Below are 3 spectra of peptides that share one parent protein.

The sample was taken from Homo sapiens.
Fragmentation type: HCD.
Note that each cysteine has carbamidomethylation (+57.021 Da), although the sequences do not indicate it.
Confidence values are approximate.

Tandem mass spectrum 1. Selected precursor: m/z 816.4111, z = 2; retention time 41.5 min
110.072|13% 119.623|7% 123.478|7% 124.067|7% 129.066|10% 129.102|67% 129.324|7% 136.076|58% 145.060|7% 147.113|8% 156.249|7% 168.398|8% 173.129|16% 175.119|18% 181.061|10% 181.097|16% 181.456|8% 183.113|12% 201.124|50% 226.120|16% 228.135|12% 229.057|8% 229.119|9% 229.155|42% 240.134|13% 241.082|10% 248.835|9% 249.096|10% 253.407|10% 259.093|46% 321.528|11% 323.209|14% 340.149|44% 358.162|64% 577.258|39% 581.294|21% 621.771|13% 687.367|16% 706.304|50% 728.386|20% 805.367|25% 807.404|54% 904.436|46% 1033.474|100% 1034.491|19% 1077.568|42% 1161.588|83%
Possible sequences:
1. EEVLKEVVESEGER [99%]
Peak assignments:
| m/z | ion |
|---|---|
| 1033.47 | y9 |
| 1161.59 | y10 |
| 358.16 | b3 |
| 807.40 | precursor-18^2 |
| 201.12 | int. EV-28 |
| 706.30 | y6 |
| 904.44 | y8 |
| 259.09 | b2 |
| 340.15 | b3-18 |
| 577.26 | y5 |
| 805.37 | y7 |
| 581.29 | y10^2 |
| 728.39 | b6 |
| 175.12 | y1 |
| 687.37 | y12^2 |
| 241.08 | b2-18 |
| 229.12 | int. EV |

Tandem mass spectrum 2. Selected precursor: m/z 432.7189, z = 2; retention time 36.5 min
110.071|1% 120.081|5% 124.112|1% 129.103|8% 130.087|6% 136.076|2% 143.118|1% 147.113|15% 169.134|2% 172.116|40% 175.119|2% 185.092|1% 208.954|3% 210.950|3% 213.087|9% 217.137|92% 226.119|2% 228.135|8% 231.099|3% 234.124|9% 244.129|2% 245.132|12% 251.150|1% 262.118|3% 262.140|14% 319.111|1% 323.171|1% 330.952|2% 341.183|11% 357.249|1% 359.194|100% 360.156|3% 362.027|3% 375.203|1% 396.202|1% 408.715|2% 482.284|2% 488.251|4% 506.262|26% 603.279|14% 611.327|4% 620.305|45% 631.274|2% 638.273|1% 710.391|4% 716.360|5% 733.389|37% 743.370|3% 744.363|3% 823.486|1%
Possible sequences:
1. MLNFPDK [99%]
Peak assignments:
| m/z | ion |
|---|---|
| 359.19 | y3 |
| 217.14 | a2 |
| 620.31 | y5 |
| 733.39 | y6 |
| 506.26 | y4 |
| 147.11 | y1 |
| 603.28 | y5-17 |
| 262.14 | y2 |
| 245.13 | b2 |
| 341.18 | y3-18 |
| 213.09 | int. PD |
| 234.12 | int. NF-28 |
| 129.10 | y1-18 |
| 228.14 | int. LN |
| 130.09 | y1-17 |
| 120.08 | immonium F |
| 716.36 | y6-17 |
| 488.25 | y4-18 |
| 360.16 | int. FPD |
| 262.12 | int. NF |
| 244.13 | y2-18 |
| 185.09 | int. PD-28 |
| 375.20 | int. LNF |

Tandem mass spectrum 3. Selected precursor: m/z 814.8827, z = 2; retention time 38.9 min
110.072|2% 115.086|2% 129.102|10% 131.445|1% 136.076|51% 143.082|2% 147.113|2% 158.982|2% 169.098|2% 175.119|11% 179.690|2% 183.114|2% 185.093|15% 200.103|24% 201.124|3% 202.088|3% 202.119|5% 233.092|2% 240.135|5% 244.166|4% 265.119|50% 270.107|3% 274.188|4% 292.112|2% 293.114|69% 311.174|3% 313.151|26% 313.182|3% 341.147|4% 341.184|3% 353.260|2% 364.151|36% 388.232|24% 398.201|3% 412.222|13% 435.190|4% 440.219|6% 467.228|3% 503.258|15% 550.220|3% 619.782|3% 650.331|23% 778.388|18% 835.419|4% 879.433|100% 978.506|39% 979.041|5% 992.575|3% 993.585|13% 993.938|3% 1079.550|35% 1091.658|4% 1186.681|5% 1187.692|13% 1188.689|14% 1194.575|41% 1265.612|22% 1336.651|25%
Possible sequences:
1. YEAADTVTQFDNVR [99%]
Peak assignments:
| m/z | ion |
|---|---|
| 879.43 | y7 |
| 293.11 | b2 |
| 136.08 | immonium Y |
| 265.12 | a2 |
| 1194.58 | y10 |
| 978.51 | y8 |
| 364.15 | b3 |
| 1079.55 | y9 |
| 1336.65 | y12 |
| 388.23 | y3 |
| 650.33 | y5 |
| 1265.61 | y11 |
| 778.39 | y6 |
| 503.26 | y4 |
| 175.12 | y1 |
| 440.22 | y7^2 |
| 435.19 | b4 |
| 274.19 | y2 |
| 550.22 | b5 |
| 201.12 | int. TV |
| 143.08 | int. AA |
| 183.11 | int. TV-18 |
| 115.09 | int. AA-28 |

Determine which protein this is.
SWI/SNF complex subunit SMARCC2 (SMARCC2, Q8TAQ2).

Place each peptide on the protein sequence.
YEAADTVTQFDNVR (15-28), MLNFPDK (558-564), EEVLKEVVESEGER (832-845).

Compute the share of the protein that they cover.
The sequence coverage is 35 of 1214 residues, equal to 3%.